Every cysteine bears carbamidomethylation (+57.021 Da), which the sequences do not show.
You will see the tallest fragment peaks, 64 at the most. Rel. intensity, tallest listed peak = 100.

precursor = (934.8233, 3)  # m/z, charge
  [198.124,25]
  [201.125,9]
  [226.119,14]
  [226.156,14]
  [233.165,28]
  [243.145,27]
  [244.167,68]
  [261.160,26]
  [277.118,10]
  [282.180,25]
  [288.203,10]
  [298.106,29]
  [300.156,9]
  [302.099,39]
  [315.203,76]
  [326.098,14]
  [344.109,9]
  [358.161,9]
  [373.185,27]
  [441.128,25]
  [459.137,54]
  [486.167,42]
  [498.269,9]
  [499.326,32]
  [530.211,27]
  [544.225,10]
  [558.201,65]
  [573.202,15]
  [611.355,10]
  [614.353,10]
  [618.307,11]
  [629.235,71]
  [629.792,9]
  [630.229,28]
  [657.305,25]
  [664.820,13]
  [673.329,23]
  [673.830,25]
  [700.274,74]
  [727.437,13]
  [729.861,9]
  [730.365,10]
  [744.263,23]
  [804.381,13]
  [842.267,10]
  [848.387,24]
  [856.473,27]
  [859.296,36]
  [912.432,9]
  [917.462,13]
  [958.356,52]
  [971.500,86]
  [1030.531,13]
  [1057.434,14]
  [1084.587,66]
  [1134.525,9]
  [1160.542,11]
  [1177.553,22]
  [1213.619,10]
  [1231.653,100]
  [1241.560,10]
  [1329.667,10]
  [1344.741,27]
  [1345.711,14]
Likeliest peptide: K[Carbamyl]AFEEAEKNSPAIIFIDELDAIAPK (70%); [Carbamyl]-KAFEEAEKNSPAIIFIDELDAIAPK (20%)
Protein match: ATPase AAA-type core domain-containing protein (DPMN_084468, A0A9D4BJE8)
Residues: 14-38
Matched peaks for the first candidate:
226.119: b2-NH3
226.156: y2-H2O
233.165: int. IF-CO
243.145: b2
244.167: y2
261.160: int. IF
277.118: int. FE
282.180: int. PAI
300.156: int. LDA
315.203: y3
358.161: int. IDE
373.185: b3-NH3
499.326: y5
614.353: y6
664.820: b12-NH3++
673.329: b12++
673.830: b12++ isotope
727.437: y7
729.861: b13++
730.365: b13++ isotope
848.387: b7
856.473: y8
971.500: y9
1084.587: y10
1160.542: b10-NH3
1177.553: b10
1231.653: y11
1344.741: y12

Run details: The biological source of the sample is Dreissena polymorpha. Enzymatic digestion was performed using trypsin. Run on Q Exactive.